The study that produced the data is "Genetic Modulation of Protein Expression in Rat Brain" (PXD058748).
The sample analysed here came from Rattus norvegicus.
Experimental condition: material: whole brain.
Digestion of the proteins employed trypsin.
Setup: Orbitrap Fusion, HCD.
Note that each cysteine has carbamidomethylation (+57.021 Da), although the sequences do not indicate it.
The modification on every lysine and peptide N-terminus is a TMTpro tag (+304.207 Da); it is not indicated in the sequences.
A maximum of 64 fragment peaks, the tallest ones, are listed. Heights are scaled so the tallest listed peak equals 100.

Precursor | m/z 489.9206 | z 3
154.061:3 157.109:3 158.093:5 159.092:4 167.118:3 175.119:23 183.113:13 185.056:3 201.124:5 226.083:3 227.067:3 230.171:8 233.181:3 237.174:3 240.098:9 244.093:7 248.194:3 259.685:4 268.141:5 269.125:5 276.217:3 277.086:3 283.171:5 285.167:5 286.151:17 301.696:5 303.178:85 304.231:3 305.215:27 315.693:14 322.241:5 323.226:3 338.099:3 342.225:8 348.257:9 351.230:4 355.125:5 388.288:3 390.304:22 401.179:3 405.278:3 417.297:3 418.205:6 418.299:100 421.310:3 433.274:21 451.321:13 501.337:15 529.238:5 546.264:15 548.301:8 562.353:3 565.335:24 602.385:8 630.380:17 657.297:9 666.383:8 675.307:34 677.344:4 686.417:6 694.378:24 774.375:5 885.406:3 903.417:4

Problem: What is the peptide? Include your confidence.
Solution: LM[+15.9949]EVEQDQR (99%)

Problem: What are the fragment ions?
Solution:
175.119 y1
303.178 y2
418.205 y3
546.264 y4
675.307 y5
774.375 y6
903.417 y7
418.299 b1
565.335 b2
694.378 b3
157.109 y1-H2O
158.093 y1-NH3
285.167 y2-H2O
286.151 y2-NH3
401.179 y3-NH3
529.238 y4-NH3
657.297 y5-H2O
885.406 y7-H2O
501.337 b2-CH4SO
630.380 b3-CH4SO
390.304 a1
666.383 a3
244.093 internal QD
277.086 internal M[+15.9949]E
305.215 intact tag